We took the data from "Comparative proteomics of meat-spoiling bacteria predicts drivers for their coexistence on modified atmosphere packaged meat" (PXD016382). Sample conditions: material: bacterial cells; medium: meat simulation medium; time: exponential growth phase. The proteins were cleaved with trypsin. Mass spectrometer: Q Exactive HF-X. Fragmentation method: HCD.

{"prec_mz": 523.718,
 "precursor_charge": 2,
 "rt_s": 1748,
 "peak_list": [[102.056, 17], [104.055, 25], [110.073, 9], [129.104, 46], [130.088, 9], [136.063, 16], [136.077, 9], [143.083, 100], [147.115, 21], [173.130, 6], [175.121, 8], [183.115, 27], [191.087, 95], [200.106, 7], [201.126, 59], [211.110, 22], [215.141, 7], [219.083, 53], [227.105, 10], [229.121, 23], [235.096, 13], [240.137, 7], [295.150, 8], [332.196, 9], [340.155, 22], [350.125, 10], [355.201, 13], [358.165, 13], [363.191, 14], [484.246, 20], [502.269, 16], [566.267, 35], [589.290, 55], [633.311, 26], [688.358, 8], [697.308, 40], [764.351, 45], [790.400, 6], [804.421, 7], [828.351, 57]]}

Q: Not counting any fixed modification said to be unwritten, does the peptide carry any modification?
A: Yes. Reportable: oxidation on M6.

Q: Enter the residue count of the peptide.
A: 9 residues long.

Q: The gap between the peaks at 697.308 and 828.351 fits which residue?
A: The observed gap, 131.043, agrees with the residue mass of methionine (M), 131.040.

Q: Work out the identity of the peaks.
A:
ion	m/z
y(1)	147.115
y(3)	332.196
y(5)	566.267
y(6)	697.308
y(7)	828.351
b(2)	219.083
b(3)	350.125
y(1)-H2O	129.104
y(1)-NH3	130.088
y(5)-CH4SO	502.269
y(6)-CH4SO	633.311
y(6)-H2O++	340.155
y(7)-CH4SO	764.351
a(2)	191.087
imm(M)	104.055

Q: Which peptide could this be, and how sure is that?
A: SMMMSM(+15.99)GQK (99%)

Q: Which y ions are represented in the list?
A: y1, y3, y5, y6 and y7.

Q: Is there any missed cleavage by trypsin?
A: None.

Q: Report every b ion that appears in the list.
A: b2 and b3.

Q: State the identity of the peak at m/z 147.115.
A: m/z 147.115, ion y(1), the last residue (K), charge 1+.